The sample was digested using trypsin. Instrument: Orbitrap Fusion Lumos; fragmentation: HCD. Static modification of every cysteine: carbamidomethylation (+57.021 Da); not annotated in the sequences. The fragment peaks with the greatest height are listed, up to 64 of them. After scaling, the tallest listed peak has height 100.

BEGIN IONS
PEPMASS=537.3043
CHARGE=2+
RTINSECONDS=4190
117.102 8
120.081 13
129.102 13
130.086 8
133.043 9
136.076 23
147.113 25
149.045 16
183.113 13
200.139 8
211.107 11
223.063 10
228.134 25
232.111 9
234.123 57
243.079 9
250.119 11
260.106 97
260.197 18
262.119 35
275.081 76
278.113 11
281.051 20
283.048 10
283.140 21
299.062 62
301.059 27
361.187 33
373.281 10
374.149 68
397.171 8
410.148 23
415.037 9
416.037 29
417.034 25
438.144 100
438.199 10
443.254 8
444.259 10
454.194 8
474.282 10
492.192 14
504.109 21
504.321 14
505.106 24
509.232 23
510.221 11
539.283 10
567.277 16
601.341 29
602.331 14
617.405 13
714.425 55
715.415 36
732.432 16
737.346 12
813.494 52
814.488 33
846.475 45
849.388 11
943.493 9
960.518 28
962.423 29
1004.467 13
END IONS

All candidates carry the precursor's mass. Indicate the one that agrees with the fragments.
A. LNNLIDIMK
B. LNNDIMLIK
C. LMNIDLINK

LNNDIMLIK, choice B.

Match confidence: confident
What each peak is:
147.113: y1
260.197: y2
373.281: y3
504.321: y4
617.405: y5
732.432: y6
846.475: y7
960.518: y8
228.134: b2
129.102: y1-H2O
130.086: y1-NH3
714.425: y6-H2O
943.493: y8-NH3
211.107: b2-NH3
200.139: a2